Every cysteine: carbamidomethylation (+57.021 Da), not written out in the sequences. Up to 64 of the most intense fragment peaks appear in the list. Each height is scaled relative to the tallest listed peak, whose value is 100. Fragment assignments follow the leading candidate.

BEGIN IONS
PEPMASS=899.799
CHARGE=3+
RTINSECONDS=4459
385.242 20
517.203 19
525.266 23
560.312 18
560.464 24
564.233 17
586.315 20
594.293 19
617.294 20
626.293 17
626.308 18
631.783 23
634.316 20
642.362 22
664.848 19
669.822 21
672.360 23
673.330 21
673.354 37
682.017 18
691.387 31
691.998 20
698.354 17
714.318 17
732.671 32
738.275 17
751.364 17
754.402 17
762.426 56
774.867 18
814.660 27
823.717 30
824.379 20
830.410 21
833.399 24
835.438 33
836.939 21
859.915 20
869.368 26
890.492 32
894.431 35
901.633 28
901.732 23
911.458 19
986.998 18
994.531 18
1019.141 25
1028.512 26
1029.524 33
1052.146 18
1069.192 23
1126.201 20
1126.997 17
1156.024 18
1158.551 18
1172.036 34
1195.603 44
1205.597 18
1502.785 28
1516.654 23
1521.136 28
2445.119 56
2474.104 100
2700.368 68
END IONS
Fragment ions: y6 at 691.39 | y7 +A at 762.43 | y8 +Q at 890.49 | y12++ at 672.36 | y16++ at 835.44 | b4 at 385.24 | b6 +QC at 673.33 | b9 +INQ at 1028.51 | b9 isotope at 1029.52
Candidate peptides:
1. SAIIQCINQPAASPEVQQAAVQAFR (highly likely, 90%)
Mods: only the fixed ones | Chemical formula: C116H189N35O37S | Intensity explained: 17% | Bond coverage: 7 of 24 | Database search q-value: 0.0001

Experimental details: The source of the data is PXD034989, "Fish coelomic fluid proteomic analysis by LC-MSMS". Digestion enzyme: trypsin. Data were collected on timsTOF Pro.